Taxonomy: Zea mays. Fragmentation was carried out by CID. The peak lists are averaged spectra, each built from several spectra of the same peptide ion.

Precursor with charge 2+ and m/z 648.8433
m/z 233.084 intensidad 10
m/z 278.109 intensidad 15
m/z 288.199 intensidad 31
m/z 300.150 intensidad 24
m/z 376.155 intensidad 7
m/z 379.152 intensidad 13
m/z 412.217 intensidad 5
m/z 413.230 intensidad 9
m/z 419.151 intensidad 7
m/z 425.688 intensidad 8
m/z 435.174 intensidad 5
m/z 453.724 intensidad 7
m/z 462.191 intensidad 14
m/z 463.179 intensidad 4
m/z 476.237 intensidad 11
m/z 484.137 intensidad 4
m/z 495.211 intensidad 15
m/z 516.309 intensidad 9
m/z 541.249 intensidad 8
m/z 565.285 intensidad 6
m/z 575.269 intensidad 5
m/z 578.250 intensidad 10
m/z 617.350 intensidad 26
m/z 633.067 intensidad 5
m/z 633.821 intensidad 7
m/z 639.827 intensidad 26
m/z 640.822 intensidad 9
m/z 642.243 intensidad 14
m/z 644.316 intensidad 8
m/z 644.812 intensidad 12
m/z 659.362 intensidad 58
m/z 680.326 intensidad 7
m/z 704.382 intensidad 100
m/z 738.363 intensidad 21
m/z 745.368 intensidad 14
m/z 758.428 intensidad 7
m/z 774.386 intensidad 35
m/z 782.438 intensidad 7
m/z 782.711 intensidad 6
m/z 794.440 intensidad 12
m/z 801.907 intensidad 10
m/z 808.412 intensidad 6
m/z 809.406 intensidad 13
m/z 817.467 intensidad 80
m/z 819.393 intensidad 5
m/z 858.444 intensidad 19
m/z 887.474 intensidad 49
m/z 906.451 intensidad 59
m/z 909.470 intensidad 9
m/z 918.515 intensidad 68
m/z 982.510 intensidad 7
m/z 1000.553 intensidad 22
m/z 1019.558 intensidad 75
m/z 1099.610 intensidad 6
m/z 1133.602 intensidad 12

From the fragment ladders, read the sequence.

Taking the precursor at m/z 648.8433 with its charge of 2+, we get a neutral mass of 1295.672 Da.

y series | from C-terminus | start H2O + H+ (19.018):
y2 288.199: +269.181 = a gap that fits L/I + R (order open)
y4 516.309: +228.110 = a gap that fits D + L/I, or E + V, or M + P (order open)
y5 617.350: +101.041 = T
y6 704.382: +87.032 = S
y7 817.467: +113.085 = L/I
y8 918.515: +101.048 = T
y9 1019.558: +101.043 = T
y10 1133.602: +114.044 = N
Remainder from the last y ion to MH+: 163.08 = Y

b series read N-terminus first; origin at a proton (1.007):
b2 278.109: +277.102 = a gap that fits N + Y (order open)
b3 379.152: +101.043 = T

Putting the steps together: YNTTLST{228.110}{269.181}. This is not a full sequence. L is written for L/I.

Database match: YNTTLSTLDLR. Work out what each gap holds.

Gap 228.110 -> LD (228.111)
Gap 269.181 -> LR (269.185)
The whole peptide comes to 1295.672 Da, against 1295.672 measured.

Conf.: 99%
Marked peaks: 288.199 (y2), 516.309 (y4), 617.350 (y5), 704.382 (y6), 817.467 (y7), 918.515 (y8), 1019.558 (y9), 1133.602 (y10), 278.109 (b2), 379.152 (b3), 462.191 (b4-H2O), 463.179 (b4-NH3), 575.269 (b5-H2O), 639.827 (precursor-H2O++)